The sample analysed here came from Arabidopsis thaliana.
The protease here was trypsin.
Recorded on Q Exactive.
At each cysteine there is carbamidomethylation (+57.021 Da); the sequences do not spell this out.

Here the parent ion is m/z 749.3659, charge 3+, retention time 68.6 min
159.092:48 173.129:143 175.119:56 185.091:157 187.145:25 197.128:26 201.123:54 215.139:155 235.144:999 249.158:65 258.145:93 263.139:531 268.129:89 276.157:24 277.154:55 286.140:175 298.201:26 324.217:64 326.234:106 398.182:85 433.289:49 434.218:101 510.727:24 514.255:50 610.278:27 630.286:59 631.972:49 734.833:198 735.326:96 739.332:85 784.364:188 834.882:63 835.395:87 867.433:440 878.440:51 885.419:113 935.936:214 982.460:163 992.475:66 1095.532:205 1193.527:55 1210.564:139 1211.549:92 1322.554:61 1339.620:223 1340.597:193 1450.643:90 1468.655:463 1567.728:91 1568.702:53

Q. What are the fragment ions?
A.
  235.144 a(2)
  263.139 b(2)
  1468.655 y(13)
  867.433 y(8)
  1339.620 y(12)
  935.936 y(17)^2
  1095.532 y(10)
  734.833 y(13)^2
  784.364 y(14)^2
  982.460 y(9)
  215.139 internal LT
  173.129 internal TV-CO
  1210.564 y(11)
  885.419 y(16)^2
  434.218 y(8)^2
  258.145 y(2)-H2O
  1567.728 y(14)
  1450.643 y(13)-H2O
  268.129 y(5)-H2O^2
  992.475 y(18)^2
  249.158 internal YL-CO
  834.882 y(15)^2
  277.154 internal YL
  1193.527 y(11)-NH3
  201.123 internal TV
  610.278 y(6)
  197.128 internal LT-H2O
  187.145 internal LT-CO
  276.157 y(2)

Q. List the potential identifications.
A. VYLTTTVEEDLDTRGGGYEK
Reliability: almost certain, 99%

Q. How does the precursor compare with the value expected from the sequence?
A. The calculated m/z comes out at 749.3656, for an error of +0.4 ppm.

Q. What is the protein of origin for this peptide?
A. Furry (F13G24.260, Q9SD78), residues 112 to 131 (not unique: other genes encoding it, 2).

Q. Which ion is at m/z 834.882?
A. The m/z 834.882 peak is y(15)^2, meaning the last 15 residues (TVEEDLDTRGGGYEK), charge 2+.

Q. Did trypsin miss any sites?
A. The chain stayed uncut after R14, which makes 1.